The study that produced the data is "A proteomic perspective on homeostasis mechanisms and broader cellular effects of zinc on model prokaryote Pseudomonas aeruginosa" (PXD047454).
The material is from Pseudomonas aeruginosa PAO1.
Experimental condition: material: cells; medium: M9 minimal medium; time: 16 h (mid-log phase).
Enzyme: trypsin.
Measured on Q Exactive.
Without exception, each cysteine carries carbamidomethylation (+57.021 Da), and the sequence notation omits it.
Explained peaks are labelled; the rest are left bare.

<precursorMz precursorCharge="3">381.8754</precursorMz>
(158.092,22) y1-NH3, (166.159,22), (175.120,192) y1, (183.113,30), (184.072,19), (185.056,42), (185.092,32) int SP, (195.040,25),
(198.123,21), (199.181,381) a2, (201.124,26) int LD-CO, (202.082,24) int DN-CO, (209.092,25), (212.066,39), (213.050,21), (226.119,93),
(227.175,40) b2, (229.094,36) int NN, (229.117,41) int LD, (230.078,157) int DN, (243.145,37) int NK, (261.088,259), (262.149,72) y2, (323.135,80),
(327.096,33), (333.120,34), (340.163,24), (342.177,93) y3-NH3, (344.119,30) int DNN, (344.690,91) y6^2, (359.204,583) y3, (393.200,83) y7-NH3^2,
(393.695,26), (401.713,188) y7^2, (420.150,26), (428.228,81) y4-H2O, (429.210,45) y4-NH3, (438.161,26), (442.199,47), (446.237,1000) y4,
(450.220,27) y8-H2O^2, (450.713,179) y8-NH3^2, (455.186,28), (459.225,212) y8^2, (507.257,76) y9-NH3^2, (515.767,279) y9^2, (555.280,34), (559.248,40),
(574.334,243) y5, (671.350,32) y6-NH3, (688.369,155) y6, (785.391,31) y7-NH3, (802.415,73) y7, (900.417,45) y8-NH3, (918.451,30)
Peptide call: LLDNNKSPSR
Reliability: 0.99
Modified residues: none
Molecular formula: C47H82N16O17
Calculated monoisotopic mass: 1142.6044 Da
Error: -0.0 ppm
Explained intensity: 82%
Bond coverage: 9 of 9
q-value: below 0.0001
From protein: Isocitrate dehydrogenase [NADP] (idh, Q9I0L4)
Location: 640-649
Neutral mass: 1142.604 Da
Residues the ladder does not order: none